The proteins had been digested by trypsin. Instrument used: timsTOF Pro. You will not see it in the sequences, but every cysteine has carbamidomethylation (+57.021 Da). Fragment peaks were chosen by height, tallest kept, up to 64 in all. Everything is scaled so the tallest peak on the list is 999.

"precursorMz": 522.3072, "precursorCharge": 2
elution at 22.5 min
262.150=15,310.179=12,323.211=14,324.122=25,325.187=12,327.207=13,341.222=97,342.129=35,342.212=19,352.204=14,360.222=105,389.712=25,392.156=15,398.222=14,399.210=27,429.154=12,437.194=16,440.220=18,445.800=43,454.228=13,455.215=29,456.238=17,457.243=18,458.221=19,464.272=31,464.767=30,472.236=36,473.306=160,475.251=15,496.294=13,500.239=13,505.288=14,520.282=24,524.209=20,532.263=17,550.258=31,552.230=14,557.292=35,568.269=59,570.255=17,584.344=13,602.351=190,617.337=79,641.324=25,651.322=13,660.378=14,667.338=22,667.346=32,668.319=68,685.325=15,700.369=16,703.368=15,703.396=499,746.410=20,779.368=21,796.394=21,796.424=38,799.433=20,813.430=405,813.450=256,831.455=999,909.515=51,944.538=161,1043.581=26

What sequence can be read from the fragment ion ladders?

The precursor m/z of 522.3072 at charge 2+ translates to a neutral mass of 1042.600 Da.

Stepping through the y ions from the C-terminus, beginning from water plus a proton (19.018):
y? 360.222: +341.204 = a gap of unknown composition
y? 473.306: +113.084 = L/I
y? 602.351: +129.045 = E
y? 703.396: +101.045 = T
y? 831.455: +128.059 = Q
y? 944.538: +113.083 = L/I
From the last y ion to the whole peptide (MH+): 99.07 = V

Partial sequence: VLQTEL[341.204 Da]. I and L are not distinguished.

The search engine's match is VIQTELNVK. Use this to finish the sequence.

- NVK: calculated 341.206, observed 341.204
The peptide's calculated mass is 1042.602 Da.

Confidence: very high, 99%
Marked peaks:
y7: 831.455
y6: 703.396
y7-H2O: 813.450
y5: 602.351
y8: 944.538
y4: 473.306
y3: 360.222
b3: 341.222
int. IQTE: 472.236
int. TELN: 458.221
y3-H2O: 342.212
b3-H2O: 323.211
y6++: 352.204
y5-H2O: 584.344